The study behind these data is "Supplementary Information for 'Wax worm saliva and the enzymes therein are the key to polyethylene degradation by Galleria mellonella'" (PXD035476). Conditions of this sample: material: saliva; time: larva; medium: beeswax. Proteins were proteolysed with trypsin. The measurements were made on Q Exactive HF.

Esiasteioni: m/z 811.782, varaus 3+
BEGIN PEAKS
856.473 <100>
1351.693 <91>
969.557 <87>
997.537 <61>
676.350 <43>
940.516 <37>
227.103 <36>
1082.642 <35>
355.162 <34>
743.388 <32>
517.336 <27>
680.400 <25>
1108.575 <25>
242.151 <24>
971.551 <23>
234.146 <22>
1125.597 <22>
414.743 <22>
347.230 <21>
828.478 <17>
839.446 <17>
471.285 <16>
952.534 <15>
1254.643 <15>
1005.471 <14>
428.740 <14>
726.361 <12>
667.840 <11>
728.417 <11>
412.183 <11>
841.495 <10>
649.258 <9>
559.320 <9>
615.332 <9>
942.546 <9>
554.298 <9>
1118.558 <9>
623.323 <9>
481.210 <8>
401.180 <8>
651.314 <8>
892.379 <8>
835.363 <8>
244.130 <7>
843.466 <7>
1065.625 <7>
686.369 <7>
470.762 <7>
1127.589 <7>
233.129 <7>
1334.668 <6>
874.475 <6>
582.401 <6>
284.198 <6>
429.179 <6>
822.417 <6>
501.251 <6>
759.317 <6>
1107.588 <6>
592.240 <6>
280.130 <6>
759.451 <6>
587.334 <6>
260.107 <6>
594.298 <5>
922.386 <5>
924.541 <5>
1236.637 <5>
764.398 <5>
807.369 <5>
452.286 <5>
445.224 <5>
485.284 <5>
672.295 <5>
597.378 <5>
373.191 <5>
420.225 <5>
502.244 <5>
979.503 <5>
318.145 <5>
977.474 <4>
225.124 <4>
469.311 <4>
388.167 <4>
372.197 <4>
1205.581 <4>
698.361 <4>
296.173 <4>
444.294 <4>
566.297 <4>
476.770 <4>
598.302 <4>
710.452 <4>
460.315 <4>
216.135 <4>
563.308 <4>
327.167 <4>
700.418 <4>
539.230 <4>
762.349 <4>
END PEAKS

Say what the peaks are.
* 234.146 = y2 +SK
* 347.230 = y3 +L
* 460.315 = y4 +I
* 517.336 = y5 +G
* 680.400 = y6 +Y
* 843.466 = y7 +Y
* 940.516 = y8 +P
* 470.762 = y8^2
* 997.537 = y9 +G
* 1125.597 = y10 +Q
* 1254.643 = y11 +E
* 1351.693 = y12 +P
* 676.350 = y12^2
* 242.151 = b2 +IQ
* 373.191 = b3 +M
* 501.251 = b4 +Q
* 686.369 = b5 +K(cam)
* 743.388 = b6 +G
* 372.197 = b6^2
* 856.473 = b7 +L
* 428.740 = b7^2
* 969.557 = b8 +I
* 485.284 = b8^2
* 1082.642 = b9 +I
* 216.135 = y2-18
* 1107.588 = y10-18
* 1108.575 = y10-17
* 554.298 = y10-18^2
* 1236.637 = y11-18
* 1334.668 = y12-17
* 667.840 = y12-17^2
* 225.124 = b2-17
* 726.361 = b6-17
* 839.446 = b7-17
* 420.225 = b7-17^2
* 952.534 = b8-17
* 476.770 = b8-17^2
* 1065.625 = b9-17
* 828.478 = a7
* 227.103 = int PE
* 260.107 = int QM
* 284.198 = int GLI
* 318.145 = int GPY
* 355.162 = int PEQ
* 388.167 = int QMQ
* 412.183 = int PEQG
* 445.224 = int MQK(cam)
* 469.311 = int K(cam)GLI
* 481.210 = int GPYY
* 502.244 = int MQK(cam)G

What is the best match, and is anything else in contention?
IQMQK(cam)GLIIPEQGPYYGILSK (prob. 90%)

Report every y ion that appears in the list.
y2, y3, y4, y5, y6, y7, y8, y9, y10, y11 and y12.